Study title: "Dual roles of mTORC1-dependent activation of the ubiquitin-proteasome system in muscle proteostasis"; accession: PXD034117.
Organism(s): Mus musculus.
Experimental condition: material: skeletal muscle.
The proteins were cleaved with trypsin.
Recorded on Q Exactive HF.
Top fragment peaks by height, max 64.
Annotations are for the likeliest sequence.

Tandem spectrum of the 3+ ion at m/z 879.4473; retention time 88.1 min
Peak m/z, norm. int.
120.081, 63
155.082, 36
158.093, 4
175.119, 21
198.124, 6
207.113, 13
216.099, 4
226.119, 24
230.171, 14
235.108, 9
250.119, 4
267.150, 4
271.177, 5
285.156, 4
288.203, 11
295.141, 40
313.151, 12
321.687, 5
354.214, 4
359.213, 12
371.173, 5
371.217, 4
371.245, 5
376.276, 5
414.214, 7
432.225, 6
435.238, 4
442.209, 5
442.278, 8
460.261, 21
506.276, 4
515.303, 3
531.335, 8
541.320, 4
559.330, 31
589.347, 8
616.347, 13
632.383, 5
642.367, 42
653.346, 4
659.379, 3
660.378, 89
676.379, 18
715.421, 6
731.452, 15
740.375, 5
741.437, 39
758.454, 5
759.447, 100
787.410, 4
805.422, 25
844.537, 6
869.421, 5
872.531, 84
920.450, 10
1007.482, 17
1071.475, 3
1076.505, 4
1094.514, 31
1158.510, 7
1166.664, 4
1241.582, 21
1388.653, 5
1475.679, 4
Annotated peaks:
175.119 y1
288.203 y2
435.238 y3
506.276 y4
653.346 y5
740.375 y6
869.421 y7
1071.475 y9
1158.510 y10
359.213 b1
460.261 b2
559.330 b3
660.378 b4
759.447 b5
872.531 b6
158.093 y1-NH3
271.177 y2-NH3
442.278 y4-CH4SO
589.347 y5-CH4SO
676.379 y6-CH4SO
805.422 y7-CH4SO
920.450 y8-CH4SO
1007.482 y9-CH4SO
1094.514 y10-CH4SO
1241.582 y11-CH4SO
1388.653 y12-CH4SO
1475.679 y13-CH4SO
541.320 b3-H2O
642.367 b4-H2O
741.437 b5-H2O
1166.664 b10-H2O
531.335 a3
632.383 a4
731.452 a5
844.537 a6
155.082 int PG
207.113 int SF-CO
216.099 int GAS
226.119 int PGA
235.108 int SF
313.151 int PGAS
120.081 imm F
230.171 cleaved tag
Possible sequences:
1) [+229.1629]-ETVTVLPGASFFSSDESFAM[+15.9949]IR	near certain
Modified residues: a TMT 6/10/11-plex tag on the N-terminus and oxidation on M20
Chemical formula: C115[13C]4H183N26[15N]O38S
Monoisotopic mass: 2635.3043 Da
Matched intensity: 86%
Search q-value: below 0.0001
Protein match: Succinyl-CoA:3-ketoacid coenzyme A transferase 1, mitochondrial (Oxct1, Q9D0K2)
Taxon: Mus musculus
Measured neutral mass: 2635.320 Da
Stretches of unproven order: P7-F12, S14-D15